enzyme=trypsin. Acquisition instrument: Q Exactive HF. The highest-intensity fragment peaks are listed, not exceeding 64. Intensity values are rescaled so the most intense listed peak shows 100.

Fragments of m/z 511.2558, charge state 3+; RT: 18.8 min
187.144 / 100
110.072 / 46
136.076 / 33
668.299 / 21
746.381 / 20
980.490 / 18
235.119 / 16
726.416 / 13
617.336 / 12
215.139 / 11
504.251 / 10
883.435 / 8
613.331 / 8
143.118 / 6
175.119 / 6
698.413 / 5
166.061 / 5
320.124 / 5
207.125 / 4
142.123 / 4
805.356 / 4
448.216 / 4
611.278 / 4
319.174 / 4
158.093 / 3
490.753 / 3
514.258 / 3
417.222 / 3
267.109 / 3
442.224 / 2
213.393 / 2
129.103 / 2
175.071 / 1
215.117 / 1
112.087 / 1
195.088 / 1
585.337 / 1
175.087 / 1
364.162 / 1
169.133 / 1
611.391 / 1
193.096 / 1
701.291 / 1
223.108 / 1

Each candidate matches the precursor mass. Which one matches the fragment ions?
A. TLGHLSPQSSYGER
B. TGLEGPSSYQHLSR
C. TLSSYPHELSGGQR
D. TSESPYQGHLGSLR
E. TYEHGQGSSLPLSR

Pick C, TLSSYPHELSGGQR. For the b and y ions, the match counts are 3 for A, 1 for B, 10 for C, 1 for D and 1 for E.

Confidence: 99%
Fragment matches: 110.072 imm H; 112.087 imm R-NH3; 136.076 imm Y; 158.093 y1-NH3; 175.071 internal SS; 175.119 y1; 187.144 a2; 207.125 internal PH-CO; 215.139 b2; 235.119 internal PH; 267.109 internal HE; 364.162 internal PHE; 417.222 y4; 442.224 y8^2+; 490.753 y9^2+; 504.251 y5; 617.336 y6; 746.381 y7; 883.435 y8; 980.490 y9